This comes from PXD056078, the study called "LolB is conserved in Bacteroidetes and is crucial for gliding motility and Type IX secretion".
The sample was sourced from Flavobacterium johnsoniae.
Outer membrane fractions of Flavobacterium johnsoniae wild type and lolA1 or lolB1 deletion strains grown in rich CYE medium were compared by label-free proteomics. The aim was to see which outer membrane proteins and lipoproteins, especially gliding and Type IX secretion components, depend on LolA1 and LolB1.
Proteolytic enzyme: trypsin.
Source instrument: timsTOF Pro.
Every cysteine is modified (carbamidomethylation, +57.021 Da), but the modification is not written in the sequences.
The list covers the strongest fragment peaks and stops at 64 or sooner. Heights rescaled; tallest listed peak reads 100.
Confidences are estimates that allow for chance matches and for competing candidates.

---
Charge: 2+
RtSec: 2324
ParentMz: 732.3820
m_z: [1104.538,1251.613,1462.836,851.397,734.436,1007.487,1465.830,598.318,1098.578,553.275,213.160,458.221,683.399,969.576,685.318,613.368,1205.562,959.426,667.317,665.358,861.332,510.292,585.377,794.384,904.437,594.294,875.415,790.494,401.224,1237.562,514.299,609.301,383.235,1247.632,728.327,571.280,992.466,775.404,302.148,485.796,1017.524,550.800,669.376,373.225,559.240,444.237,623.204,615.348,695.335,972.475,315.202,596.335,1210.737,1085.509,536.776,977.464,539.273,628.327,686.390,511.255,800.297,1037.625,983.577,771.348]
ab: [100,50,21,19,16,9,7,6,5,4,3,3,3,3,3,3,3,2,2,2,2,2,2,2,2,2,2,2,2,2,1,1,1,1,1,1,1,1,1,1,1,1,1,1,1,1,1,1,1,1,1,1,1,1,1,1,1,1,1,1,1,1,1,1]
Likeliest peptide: VIFPGVGEASSAMAK
Probability: 0.99
Mods: none | Theoretical neutral mass: 1462.7490 Da | Precursor error: +0.3 ppm | Backbone bonds with an ion: 7 of 14 | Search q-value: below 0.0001 | Source protein: Imidazole glycerol phosphate synthase subunit HisH (hisH, A5FFX8) | Residues: 42-56 | Protein's organism: Flavobacterium johnsoniae | Observed mass: 1462.749 Da
Labelled peaks:
594.294: y6
794.384: y8
851.397: y9
1007.487: y11
1104.538: y12
1251.613: y13
213.160: b2
514.299: b5
613.368: b6
585.377: a6
511.255: internal PGVGEA